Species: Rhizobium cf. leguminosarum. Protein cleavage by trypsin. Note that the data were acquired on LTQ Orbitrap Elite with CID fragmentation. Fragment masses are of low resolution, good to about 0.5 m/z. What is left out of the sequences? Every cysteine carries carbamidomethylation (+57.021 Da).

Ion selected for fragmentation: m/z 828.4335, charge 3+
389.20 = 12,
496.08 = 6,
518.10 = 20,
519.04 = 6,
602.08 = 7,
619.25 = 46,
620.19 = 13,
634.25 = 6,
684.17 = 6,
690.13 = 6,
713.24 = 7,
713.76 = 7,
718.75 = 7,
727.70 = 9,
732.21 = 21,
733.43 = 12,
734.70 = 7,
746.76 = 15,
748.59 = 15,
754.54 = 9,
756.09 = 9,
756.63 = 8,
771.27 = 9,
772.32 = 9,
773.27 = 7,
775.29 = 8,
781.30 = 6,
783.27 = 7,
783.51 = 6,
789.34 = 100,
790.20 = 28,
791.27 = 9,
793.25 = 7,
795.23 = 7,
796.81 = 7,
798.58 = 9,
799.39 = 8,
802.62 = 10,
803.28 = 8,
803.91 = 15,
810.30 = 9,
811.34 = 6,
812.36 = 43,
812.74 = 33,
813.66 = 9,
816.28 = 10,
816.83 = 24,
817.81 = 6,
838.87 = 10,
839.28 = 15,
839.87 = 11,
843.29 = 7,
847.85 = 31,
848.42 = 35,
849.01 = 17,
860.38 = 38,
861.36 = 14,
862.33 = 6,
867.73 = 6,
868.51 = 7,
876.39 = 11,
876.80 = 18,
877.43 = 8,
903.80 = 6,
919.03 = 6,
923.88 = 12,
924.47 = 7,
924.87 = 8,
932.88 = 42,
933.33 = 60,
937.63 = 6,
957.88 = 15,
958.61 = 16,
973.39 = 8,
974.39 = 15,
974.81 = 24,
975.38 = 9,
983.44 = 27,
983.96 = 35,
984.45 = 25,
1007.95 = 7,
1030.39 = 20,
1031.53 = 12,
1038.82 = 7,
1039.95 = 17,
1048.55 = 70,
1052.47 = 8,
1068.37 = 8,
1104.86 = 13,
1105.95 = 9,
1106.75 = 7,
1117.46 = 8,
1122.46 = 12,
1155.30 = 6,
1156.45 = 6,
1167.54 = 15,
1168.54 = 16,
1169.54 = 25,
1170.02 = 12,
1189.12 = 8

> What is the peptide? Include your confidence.
GGADIFVHISAVQASGLAGLTENQK (prob. 0.99)

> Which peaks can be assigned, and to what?
389.20: y3
518.10: y4
519.04: y4 13C
619.25: y5
620.19: y5 13C
732.21: y6
756.09: b16^2
771.27: y7-H2O
772.32: y7-NH3
789.34: y7
790.20: y7 13C
812.36: b17^2
838.87: b18-H2O^2
843.29: y8-NH3
848.42: b18^2
860.38: y8
861.36: y8 13C
876.39: b19^2
933.33: b20^2
973.39: y9
983.96: b21^2
1030.39: y10
1031.53: y10 13C
1068.37: b11
1117.46: y11
1167.54: b12
1169.54: b24^2